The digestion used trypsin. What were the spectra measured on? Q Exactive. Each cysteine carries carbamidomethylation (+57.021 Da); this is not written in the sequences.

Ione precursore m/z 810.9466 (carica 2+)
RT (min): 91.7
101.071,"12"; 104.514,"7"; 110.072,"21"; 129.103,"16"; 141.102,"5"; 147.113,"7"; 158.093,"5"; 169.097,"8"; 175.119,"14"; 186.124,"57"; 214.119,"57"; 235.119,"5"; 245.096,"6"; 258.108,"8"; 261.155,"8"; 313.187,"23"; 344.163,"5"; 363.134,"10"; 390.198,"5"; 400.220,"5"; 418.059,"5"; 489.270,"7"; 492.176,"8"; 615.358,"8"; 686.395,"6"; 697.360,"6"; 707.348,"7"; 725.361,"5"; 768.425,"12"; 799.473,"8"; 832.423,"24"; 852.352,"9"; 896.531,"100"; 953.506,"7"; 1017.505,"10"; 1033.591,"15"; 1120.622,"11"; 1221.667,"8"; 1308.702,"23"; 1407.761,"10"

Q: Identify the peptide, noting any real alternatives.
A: NVVSTSHPLAAQAGLR
Conf.: 99%

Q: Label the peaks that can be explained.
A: 101.071 (immonium Q) | 110.072 (immonium H) | 158.093 (y1-NH3) | 175.119 (y1) | 186.124 (a2) | 214.119 (b2) | 235.119 (int. HP) | 313.187 (b3) | 400.220 (b4) | 615.358 (y6) | 686.395 (y7) | 697.360 (a7) | 707.348 (b7-H2O) | 725.361 (b7) | 799.473 (y8) | 896.531 (y9) | 1033.591 (y10) | 1120.622 (y11) | 1221.667 (y12) | 1308.702 (y13) | 1407.761 (y14)
Further peaks fit a co-eluting peptide: M[Oxidation]SQELGQPM[Oxidation]VVENK [z=2] - 147.113 (y1) | 261.155 (y2) | 363.134 (b3) | 390.198 (y3) | 489.270 (y4) | 492.176 (b4) | 832.423 (y7) | 1017.505 (y9)